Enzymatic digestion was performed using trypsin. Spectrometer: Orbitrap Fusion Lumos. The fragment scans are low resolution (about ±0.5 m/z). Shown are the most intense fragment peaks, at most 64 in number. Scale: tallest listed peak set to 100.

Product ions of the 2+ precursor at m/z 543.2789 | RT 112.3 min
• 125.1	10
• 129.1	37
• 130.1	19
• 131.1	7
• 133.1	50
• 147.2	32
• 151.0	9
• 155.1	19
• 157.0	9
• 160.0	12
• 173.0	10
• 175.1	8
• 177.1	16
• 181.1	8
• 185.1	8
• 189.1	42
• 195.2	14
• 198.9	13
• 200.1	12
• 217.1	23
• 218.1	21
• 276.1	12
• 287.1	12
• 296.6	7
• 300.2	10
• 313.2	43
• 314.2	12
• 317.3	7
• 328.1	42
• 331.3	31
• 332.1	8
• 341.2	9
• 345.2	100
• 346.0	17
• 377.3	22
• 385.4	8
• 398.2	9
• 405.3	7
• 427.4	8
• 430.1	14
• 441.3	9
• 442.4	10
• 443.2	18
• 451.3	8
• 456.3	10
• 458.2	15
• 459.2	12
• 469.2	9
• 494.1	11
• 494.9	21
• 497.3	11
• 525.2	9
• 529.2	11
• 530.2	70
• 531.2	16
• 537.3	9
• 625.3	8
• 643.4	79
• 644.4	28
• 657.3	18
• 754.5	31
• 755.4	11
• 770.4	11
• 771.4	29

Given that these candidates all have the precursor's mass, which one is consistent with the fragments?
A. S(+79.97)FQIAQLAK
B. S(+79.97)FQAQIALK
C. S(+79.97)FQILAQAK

A, which is S(+79.97)FQIAQLAK. The b and y ion matches total 9 for A, 7 for B and 7 for C.

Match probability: 0.99
Fragment annotation: y1 (147.2), y3 (331.3), y5 (530.2), y6 (643.4), y7 (771.4), b3 (443.2), y1-H2O (129.1), y3-H2O (313.2), b2-H3PO4 (217.1), b3-H3PO4 (345.2), b4-H3PO4 (458.2), b5-H3PO4 (529.2), b6-H3PO4 (657.3), b7-H3PO4 (770.4), a2 (287.1), y5 13C (531.2), y6 13C (644.4)